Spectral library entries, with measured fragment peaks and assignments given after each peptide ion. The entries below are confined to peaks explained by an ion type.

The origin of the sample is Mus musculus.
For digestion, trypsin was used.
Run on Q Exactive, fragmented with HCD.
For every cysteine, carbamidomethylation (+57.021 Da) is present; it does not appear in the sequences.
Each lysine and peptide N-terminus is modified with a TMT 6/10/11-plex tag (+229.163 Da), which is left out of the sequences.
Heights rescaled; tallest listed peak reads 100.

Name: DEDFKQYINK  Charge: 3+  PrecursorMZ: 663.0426
  120.081 4 <imm F>
  136.076 1 <imm Y>
  230.171 100 <whole tag>
  345.197 26 <b1>
  376.276 23 <y1>
  446.246 8 <a2>
  473.292 7 <y2-NH3>
  474.241 11 <b2>
  490.320 27 <y2>
  547.301 14 <b5++>
  589.267 56 <b3>
  603.404 16 <y3>
  611.330 19 <b6++>
  626.397 3 <y6++>
  657.372 14 <precursor-NH3+++>
  691.415 3 <y7-NH3++>
  692.863 14 <b7++>
  699.929 22 <y7++>
  736.336 6 <b4>
  749.399 5 <b8++>
  757.445 2 <y8++>
  766.466 14 <y4>
  806.424 4 <b9++>
  812.962 1 <y9-H2O++>
  821.965 7 <y9++>
  877.498 3 <y5-NH3>
  894.526 8 <y5>
Chance of being right: 99%

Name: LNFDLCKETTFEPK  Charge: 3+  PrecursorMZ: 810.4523
  120.081 5 <imm F>
  230.171 100 <whole tag>
  315.260 12 <a1>
  343.255 15 <b1>
  376.276 17 <y1>
  429.304 2 <a2>
  455.319 1 <y2-H2O>
  457.298 14 <b2>
  473.329 84 <y2>
  576.370 5 <a3>
  584.361 7 <y3-H2O>
  602.370 5 <y3>
  604.366 5 <b3>
  675.387 4 <b7++>
  719.393 27 <b4>
  739.910 6 <b8++>
  749.439 5 <y4>
  790.432 4 <b9++>
  804.779 3 <precursor-NH3+++>
  831.949 4 <b10-H2O++>
  832.476 6 <b5>
  850.491 4 <y5>
  855.981 7 <y10++>
  856.480 8 <y10++ 13C>
  905.980 2 <b11-NH3++>
  951.534 3 <y6>
  979.015 4 <b12++>
  979.514 8 <b12++ 13C>
  1080.574 2 <y7>
Chance of being right: 99%

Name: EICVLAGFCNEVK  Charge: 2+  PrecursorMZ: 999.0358
  120.081 10 <imm F>
  133.043 4 <imm C(cam)>
  230.171 100 <whole tag>
  274.122 2 <int. IC>
  331.218 27 <a1>
  359.213 70 <b1>
  359.248 2 <y1-NH3>
  373.191 2 <int. ICV>
  376.276 62 <y1>
  444.303 13 <a2>
  472.298 21 <b2>
  475.345 27 <y2>
  586.376 4 <y3-H2O>
  604.333 13 <a3>
  604.388 6 <y3>
  632.328 51 <b3>
  703.404 14 <a4>
  718.432 8 <y4>
  731.396 33 <b4>
  816.484 4 <a5>
  844.481 32 <b5>
  878.461 10 <y5>
  915.518 15 <b6>
  972.533 9 <b7>
  1025.533 1 <y6>
  1082.551 12 <y7>
  1153.589 12 <y8>
  1266.671 7 <y9>
  1365.739 4 <y10>
  1522.715 1 <b11>
  1525.772 1 <y11>
  1638.868 3 <y12>
Chance of being right: 99%